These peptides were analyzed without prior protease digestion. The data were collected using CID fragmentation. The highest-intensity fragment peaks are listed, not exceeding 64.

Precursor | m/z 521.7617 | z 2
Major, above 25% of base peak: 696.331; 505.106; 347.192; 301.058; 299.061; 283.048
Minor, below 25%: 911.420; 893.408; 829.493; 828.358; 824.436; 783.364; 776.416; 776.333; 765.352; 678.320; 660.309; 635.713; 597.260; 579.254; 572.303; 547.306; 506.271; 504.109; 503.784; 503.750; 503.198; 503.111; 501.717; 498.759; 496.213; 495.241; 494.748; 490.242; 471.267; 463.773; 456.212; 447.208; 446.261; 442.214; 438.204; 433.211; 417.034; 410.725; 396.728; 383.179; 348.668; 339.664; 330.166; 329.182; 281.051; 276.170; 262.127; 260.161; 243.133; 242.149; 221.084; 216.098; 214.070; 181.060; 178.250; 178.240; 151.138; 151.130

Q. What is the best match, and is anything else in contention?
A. EHTQTVSQL (99%)

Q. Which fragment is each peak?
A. 696.331 is b6; 347.192 is y3; 678.320 is b6-H2O; 456.212 is b8++; 447.208 is b8-H2O++; 911.420 is b8; 783.364 is b7; 330.166 is y3-NH3; 893.408 is b8-H2O; 597.260 is b5; 765.352 is b7-H2O; 496.213 is b4; 260.161 is y2; 547.306 is y5; 242.149 is y2-H2O; 446.261 is y4; 339.664 is b6-H2O++; 243.133 is y2-NH3; 383.179 is b7-H2O++; 579.254 is b5-H2O; 348.668 is b6++; 776.416 is y7; 329.182 is y3-H2O

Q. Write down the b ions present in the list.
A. b4, b5, b6, b7 and b8.

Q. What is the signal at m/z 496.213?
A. The ion observed at m/z 496.213 is b4. It represents the first 4 residues (EHTQ), charge 1+.

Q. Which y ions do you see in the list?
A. y2, y3, y4, y5 and y7.